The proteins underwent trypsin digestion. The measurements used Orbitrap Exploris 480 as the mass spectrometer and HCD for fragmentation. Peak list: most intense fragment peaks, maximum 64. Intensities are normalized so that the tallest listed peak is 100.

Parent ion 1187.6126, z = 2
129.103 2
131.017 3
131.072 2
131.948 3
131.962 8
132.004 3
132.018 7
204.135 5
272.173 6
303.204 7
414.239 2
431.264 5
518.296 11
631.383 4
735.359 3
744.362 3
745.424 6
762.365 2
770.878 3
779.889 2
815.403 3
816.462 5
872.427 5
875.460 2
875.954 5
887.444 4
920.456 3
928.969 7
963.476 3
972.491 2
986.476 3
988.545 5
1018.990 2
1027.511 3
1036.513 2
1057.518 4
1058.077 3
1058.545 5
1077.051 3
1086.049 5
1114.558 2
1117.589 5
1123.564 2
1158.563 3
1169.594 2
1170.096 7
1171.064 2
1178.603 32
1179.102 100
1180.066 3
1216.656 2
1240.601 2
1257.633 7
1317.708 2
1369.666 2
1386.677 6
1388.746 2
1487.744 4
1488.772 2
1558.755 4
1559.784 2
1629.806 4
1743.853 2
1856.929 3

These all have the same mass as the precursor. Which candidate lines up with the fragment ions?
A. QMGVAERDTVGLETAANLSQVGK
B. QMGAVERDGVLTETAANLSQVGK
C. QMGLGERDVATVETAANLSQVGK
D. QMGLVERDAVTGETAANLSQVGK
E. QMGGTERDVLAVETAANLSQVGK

It is C, QMGLGERDVATVETAANLSQVGK.

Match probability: 0.99
Ion assignments: 1179.102 -> prec-NH3 2+ | 1178.603 -> prec-H2O 2+ | 518.296 -> y5 | 928.969 -> b18 2+ | 303.204 -> y3 | 1257.633 -> b12 | 1386.677 -> b13 | 745.424 -> y7 | 204.135 -> y2 | 1117.589 -> y11 | 872.427 -> b17 2+ | 988.545 -> y10 | 431.264 -> y4 | 816.462 -> y8 | 1086.049 -> b21 2+ | 1057.518 -> b10 | 1558.755 -> b15 | 631.383 -> y6 | 1629.806 -> b16 | 986.476 -> b9 | 920.456 -> b18-NH3 2+ | 1027.511 -> b20-H2O 2+ | 770.878 -> b15-H2O 2+ | 815.403 -> b16 2+ | 1856.929 -> b18 | 1158.563 -> b11 | 735.359 -> b14-H2O 2+ | 1077.051 -> b21-H2O 2+ | 963.476 -> b19-H2O 2+ | 744.362 -> b14 2+ | 414.239 -> y4-NH3 | 1388.746 -> y14 | 129.103 -> y1-H2O | 1317.708 -> y13 | 1216.656 -> y12 | 972.491 -> b19 2+ | 1743.853 -> b17 | 1240.601 -> b12-NH3 | 1114.558 -> b22 2+ | 779.889 -> b15 2+ | 1036.513 -> b20 2+